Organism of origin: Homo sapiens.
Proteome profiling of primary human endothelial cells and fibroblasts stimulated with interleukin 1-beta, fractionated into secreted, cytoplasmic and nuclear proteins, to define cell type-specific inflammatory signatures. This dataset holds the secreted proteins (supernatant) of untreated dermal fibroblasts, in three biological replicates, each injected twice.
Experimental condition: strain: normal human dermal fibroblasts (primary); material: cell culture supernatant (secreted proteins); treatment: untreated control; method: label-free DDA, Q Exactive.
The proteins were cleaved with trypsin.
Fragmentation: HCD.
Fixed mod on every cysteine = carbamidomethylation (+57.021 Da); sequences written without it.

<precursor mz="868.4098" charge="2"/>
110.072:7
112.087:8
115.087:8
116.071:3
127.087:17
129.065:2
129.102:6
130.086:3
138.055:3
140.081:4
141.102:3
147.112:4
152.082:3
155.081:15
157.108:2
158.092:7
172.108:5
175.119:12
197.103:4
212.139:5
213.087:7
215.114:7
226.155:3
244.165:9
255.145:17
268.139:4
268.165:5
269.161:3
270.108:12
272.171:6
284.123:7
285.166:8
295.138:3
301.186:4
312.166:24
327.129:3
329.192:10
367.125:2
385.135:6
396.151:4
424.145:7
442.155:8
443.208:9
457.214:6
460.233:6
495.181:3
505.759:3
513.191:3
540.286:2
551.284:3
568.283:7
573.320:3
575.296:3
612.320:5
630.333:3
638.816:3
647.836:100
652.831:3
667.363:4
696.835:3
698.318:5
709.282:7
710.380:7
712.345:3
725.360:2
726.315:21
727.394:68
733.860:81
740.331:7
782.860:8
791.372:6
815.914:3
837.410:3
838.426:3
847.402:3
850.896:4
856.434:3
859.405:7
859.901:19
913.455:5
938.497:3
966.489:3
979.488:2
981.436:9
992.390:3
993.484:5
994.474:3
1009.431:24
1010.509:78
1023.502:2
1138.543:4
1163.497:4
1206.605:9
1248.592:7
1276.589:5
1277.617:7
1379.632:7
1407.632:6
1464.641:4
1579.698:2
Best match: GPN(deam)GDAGRPGEPGLMGPR
Reliability: almost certain, 99%
Competing matches: none
Modified residues: deamidation on N3; Matched intensity: 79%; Cleavages seen: 15 of 17; Source protein: Collagen alpha-2(I) chain (COL1A2, P08123); Organism: Homo sapiens
What each peak is: immonium R-NH3 112.087; a2 127.087; int. AG 129.065; b2 155.081; y1-H2O 157.108; y1-NH3 158.092; y1 175.119; int. PN(deam) 213.087; y2-NH3 255.145; int. PGL 268.165; b3 270.108; y2 272.171; int. PGE 284.123; int. AGR 285.166; y3-NH3 312.166; b4 327.129; y3 329.192; int. PN(deam)GD 385.135; b5-H2O 424.145; b5 442.155; y4-NH3 443.208; y4 460.233; b6-H2O 495.181; y10(2+) 505.759; b6 513.191; int. PGEPGL 551.284; y5 573.320; y11-NH3(2+) 575.296; y12(2+) 612.320; y6 630.333; y13(2+) 647.836; y14-NH3(2+) 696.835; a8 698.318; b8-NH3 709.282; b8 726.315; y7 727.394; y15(2+) 733.860; y16-NH3(2+) 782.860; y16(2+) 791.372; y8-H2O 838.426; y8 856.434; precursor-H2O(2+) 859.405; precursor-NH3(2+) 859.901; y9 913.455; a11 981.436; y10-NH3 993.484; b11 1009.431; y10 1010.509; b13 1163.497; y12-NH3 1206.605; a14 1248.592; b14 1276.589; a15 1379.632; b15 1407.632; b16 1464.641